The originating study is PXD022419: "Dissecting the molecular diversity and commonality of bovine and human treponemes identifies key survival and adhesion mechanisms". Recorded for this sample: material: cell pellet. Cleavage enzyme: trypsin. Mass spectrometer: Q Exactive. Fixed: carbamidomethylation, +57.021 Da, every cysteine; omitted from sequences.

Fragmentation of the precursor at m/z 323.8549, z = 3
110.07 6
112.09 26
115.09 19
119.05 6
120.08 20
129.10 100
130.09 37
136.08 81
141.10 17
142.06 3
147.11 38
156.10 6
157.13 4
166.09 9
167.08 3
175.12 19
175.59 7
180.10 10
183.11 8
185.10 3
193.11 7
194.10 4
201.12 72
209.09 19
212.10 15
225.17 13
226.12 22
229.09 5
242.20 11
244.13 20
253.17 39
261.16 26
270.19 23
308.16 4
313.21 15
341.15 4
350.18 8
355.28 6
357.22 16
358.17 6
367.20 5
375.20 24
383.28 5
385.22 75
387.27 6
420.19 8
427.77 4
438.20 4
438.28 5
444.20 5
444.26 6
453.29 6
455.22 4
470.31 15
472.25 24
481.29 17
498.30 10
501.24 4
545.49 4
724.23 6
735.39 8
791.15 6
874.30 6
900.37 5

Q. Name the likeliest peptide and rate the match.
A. DLRLPNNK, high

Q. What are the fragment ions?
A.
y1+: 147.11
y2+: 261.16
y3+: 375.20
y4+: 472.25
b3+: 385.22
b3++: 193.11
b4+: 498.30
y1-H2O+: 129.10
y1-NH3+: 130.09
y2-NH3+: 244.13
y3-NH3+: 358.17
y4-NH3+: 455.22
a2+: 201.12
a3+: 357.22
a4+: 470.31
internal LRL: 383.28
internal RLPN: 481.29
imm(R-NH3): 112.09

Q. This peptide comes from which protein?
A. CoA transferase subunit A (FUT82_03415, A0AAE6M768, Treponema phagedenis), residues 145 to 152 (not unique: other genes encoding it, 1).

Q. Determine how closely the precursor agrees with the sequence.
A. Since the calculated m/z is 323.8541, the error works out to +2.6 ppm.

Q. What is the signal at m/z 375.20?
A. The ion y3+ accounts for m/z 375.20: the last 3 residues (NNK), charge 1+.

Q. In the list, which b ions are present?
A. b3 and b4.